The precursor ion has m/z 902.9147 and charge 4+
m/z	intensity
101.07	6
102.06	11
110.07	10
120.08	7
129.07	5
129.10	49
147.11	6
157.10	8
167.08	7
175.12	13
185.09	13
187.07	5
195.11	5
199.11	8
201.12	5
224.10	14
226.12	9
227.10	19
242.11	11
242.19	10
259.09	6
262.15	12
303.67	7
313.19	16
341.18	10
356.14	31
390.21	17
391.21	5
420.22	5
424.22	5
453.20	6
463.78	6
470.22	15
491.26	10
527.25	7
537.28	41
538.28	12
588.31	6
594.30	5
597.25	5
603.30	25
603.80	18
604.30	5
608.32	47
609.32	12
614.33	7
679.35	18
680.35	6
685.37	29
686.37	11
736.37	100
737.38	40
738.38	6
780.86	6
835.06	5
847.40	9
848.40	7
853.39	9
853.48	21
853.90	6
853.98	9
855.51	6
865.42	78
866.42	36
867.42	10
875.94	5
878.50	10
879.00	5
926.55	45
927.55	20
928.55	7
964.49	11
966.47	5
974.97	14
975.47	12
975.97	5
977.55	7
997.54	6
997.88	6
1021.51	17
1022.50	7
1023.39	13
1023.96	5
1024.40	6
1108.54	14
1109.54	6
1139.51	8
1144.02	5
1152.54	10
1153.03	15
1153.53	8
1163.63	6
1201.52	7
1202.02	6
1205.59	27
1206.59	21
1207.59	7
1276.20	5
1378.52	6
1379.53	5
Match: not identified
Measured neutral mass: 3607.630 Da

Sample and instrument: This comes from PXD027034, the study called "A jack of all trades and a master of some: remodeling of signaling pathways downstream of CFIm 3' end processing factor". Sample origin: Homo sapiens. The sample: material: cultured cells (cell line). Instrument | Q Exactive HF. Fragments were measured at unit resolution, so match them within 0.5 m/z.